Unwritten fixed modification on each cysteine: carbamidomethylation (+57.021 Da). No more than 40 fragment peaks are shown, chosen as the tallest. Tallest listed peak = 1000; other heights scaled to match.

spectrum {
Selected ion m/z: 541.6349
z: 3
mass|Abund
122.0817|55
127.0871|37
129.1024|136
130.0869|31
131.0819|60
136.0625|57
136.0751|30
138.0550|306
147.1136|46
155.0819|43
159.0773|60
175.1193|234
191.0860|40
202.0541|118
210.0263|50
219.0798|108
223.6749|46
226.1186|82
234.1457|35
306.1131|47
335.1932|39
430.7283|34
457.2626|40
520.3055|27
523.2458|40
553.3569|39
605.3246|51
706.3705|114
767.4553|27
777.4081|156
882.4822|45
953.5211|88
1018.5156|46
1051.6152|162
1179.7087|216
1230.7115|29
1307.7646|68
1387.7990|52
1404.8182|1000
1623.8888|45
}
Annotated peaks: 155.08 -> b2-CH4SO, 175.12 -> y1, 191.09 -> a2, 219.08 -> b2, 226.12 -> int. PQ, 520.31 -> precursor-CH4SO+++, 1051.62 -> y10, 1179.71 -> y11, 1307.76 -> y12, 1387.80 -> y13-NH3, 1404.82 -> y13
Possible peptides:
* AM[+15.9949]PQKGGNAPRPVKR: highly likely
Modifications: oxidation on M2 | Chemical formula: C68H119N25O19S | Error: -0.4 ppm | Matched intensity: 52% | Protein's organism: Saccharomyces cerevisiae | Observed mass: 1621.883 Da

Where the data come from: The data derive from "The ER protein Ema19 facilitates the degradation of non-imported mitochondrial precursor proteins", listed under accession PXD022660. Species in the dataset: Chlamydomonas reinhardtii and Saccharomyces cerevisiae. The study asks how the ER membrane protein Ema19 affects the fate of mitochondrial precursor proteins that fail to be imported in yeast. The sample: material: cell lysate; medium: full medium with 2% glucose; extract: GFP-Trap co-immunoprecipitation, on-bead tryptic digest. For digestion, trypsin was used. The experiment used Q Exactive HF as its mass spectrometer. The peak lists were processed by MaxQuant, which moves fragments of known charge to their 1+ m/z.